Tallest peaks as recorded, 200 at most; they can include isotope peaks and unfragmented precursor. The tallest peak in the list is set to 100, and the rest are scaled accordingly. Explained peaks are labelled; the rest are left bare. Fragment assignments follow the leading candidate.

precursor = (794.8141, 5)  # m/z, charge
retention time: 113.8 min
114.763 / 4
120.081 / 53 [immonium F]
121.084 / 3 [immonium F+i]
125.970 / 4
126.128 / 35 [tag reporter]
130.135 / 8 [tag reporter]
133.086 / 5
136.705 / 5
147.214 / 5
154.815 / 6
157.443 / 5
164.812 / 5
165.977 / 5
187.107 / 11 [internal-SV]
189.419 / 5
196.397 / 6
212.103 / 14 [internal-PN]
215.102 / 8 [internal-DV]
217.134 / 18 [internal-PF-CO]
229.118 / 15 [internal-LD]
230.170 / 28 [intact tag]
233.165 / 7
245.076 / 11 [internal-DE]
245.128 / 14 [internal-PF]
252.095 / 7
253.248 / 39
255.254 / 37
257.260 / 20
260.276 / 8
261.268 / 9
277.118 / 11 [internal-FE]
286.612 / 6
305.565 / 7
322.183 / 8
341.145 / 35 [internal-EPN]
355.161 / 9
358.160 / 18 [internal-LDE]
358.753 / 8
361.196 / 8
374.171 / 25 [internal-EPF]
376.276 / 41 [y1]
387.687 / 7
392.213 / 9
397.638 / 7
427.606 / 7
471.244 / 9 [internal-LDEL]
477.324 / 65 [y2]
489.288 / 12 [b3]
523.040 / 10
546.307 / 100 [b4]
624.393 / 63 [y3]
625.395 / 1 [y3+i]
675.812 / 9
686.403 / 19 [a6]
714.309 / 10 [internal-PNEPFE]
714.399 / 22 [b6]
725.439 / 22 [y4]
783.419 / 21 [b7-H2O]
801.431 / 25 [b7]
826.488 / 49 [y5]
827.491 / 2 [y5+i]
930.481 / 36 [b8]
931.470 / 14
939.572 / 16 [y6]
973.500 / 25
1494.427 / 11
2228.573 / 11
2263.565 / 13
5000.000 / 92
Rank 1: [TMT6plex]-TGTGPASEPNEPFELFADVDASVLDELLTTFTK[TMT6plex]
Chance of being right: 90%
Calculated monoisotopic mass: 3969.0189 Da
Error: +3.8 ppm
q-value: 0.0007
Organism: Pisum sativum
Neutral mass: 3969.034 Da
Order taken from the database: T1-T3, P5-A6, P9-L27

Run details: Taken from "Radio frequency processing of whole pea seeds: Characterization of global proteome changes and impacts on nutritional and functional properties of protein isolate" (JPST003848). The biological material was derived from Lathyrus oleraceus subsp. oleraceus. Conditions of this sample: material: seed protein isolate. Protease used: trypsin. MS instrument: Q Exactive.